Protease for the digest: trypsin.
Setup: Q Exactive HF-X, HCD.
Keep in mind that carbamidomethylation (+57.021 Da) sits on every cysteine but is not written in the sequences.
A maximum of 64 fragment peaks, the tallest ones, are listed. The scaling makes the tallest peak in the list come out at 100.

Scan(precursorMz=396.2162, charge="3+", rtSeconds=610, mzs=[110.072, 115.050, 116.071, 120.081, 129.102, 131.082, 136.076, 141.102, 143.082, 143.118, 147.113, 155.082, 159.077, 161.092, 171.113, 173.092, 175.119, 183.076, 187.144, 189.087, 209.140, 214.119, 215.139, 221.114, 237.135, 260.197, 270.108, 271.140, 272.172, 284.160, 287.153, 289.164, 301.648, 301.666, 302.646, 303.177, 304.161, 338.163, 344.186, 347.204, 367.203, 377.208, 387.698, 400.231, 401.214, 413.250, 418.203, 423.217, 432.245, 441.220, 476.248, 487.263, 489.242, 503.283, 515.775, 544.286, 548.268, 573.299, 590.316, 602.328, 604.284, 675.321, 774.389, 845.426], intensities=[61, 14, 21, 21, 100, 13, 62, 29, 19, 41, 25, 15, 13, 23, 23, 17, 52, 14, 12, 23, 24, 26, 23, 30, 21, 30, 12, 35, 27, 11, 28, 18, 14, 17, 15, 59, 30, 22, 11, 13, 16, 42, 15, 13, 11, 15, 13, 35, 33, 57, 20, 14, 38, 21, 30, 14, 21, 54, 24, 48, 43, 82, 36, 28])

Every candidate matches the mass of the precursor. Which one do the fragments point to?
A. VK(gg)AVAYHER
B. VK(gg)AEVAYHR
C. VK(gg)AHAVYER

A (VK(gg)AVAYHER). The b and y ion matches total 14 for A, 7 for B and 8 for C.

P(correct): 99%
Labelled peaks: Imm-H at 110.072, Imm-Y at 136.076, y1 at 175.119, y3²⁺ at 221.114, y4²⁺ at 302.646, y2 at 304.161, y5²⁺ at 338.163, y6²⁺ at 387.698, b3 at 413.250, y7²⁺ at 423.217, y3 at 441.220, y8²⁺ at 544.286, y4 at 604.284, y5 at 675.321, y6 at 774.389, y7 at 845.426